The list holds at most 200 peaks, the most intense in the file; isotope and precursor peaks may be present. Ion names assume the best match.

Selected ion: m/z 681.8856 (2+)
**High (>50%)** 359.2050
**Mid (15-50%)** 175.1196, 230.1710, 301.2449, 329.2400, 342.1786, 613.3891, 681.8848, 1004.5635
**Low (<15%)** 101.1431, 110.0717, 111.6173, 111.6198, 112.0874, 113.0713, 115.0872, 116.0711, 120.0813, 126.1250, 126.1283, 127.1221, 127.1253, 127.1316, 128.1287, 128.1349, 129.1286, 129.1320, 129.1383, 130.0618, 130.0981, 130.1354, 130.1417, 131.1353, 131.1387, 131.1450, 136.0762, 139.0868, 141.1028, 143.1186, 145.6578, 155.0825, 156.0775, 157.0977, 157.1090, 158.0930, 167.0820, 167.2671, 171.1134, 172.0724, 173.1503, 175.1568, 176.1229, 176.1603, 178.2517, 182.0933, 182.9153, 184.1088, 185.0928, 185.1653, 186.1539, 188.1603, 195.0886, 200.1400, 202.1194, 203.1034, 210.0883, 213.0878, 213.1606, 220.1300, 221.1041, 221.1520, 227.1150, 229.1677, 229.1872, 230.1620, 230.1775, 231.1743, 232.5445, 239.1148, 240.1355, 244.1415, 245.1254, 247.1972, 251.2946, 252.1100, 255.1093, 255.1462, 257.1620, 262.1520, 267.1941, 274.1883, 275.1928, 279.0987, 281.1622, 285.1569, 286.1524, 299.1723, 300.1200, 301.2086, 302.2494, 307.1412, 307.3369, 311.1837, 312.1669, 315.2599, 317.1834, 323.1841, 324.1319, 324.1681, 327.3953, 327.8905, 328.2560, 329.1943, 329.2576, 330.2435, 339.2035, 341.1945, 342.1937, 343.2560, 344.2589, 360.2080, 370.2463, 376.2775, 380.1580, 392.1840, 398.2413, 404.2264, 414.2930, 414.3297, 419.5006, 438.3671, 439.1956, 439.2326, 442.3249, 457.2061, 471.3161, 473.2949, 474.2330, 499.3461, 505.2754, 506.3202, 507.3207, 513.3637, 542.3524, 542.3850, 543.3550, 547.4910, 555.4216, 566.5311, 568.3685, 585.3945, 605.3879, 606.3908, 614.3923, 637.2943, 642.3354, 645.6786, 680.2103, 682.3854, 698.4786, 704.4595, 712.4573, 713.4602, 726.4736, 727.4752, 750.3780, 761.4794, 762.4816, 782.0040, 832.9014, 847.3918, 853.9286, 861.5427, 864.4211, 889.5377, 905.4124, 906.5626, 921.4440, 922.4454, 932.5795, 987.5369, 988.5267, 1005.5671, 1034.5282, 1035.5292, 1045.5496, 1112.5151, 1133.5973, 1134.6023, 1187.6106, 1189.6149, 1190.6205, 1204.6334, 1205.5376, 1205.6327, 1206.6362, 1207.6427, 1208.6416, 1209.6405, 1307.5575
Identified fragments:
R-NH3 immonium	112.0874
reporter	126.1250
reporter	126.1283
reporter	127.1221
reporter	127.1253
reporter	127.1316
reporter	128.1287
reporter	128.1349
reporter	129.1286
reporter	129.1320
reporter	129.1383
reporter	130.1354
reporter	130.1417
reporter	131.1353
reporter	131.1387
reporter	131.1450
Y immonium	136.0762
internal IG-CO	143.1186
internal PS-CO	157.0977
y1-H2O	157.1090
y1-NH3	158.0930
internal PS-H2O	167.0820
internal IG	171.1134
internal GN	172.0724
y1	175.1196
y1 iso1	176.1229
internal PS	185.0928
internal DP	213.0878
tag ion	230.1710
tag ion iso1	231.1743
y2-H2O	244.1415
y2-NH3	245.1254
y2	262.1520
internal YD	279.0987
internal IGN	285.1569
internal DPS	300.1200
a1	301.2449
a1 iso1	302.2494
b1	329.2400
b1 iso1	330.2435
y3-H2O	341.1945
y3-NH3	342.1786
y3	359.2050
y3 iso1	360.2080
internal IYD	392.1840
internal IGNI	398.2413
a2	414.3297
b2	442.3249
y4-NH3	457.2061
y4	474.2330
b3	499.3461
a4	585.3945
b4	613.3891
b4 iso1	614.3923
y5	637.2943
precursor²⁺	681.8848
precursor²⁺ iso1	682.3854
a5	698.4786
b5	726.4736
b5 iso1	727.4752
y6	750.3780
y7-NH3	847.3918
a6	861.5427
y7	864.4211
b6	889.5377
y8	921.4440
y8 iso1	922.4454
b7-NH3	987.5369
b7	1004.5635
b7 iso1	1005.5671
y9	1034.5282
y9 iso1	1035.5292
Top candidate: (tmt)-VIGNIYDPSR
Estimated confidence: very high
Modifications: a TMT 6/10/11-plex tag on the N-terminus
Calculated monoisotopic mass: 1361.7506 Da
Precursor mass error: +4.4 ppm
Backbone bonds with an ion: 9 of 9
Species: Desulfitobacterium hafniense
Observed mass: 1361.757 Da

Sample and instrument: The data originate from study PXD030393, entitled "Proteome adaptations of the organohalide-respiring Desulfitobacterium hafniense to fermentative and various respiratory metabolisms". Taxonomy: Desulfitobacterium hafniense DCB-2. The sample: strain: DCB-2; material: cells; extract: OFF-Gel peptide fraction; fraction: 05. Digestion was done with trypsin. Tandem mass spectra were obtained on Orbitrap Fusion Lumos by means of HCD fragmentation.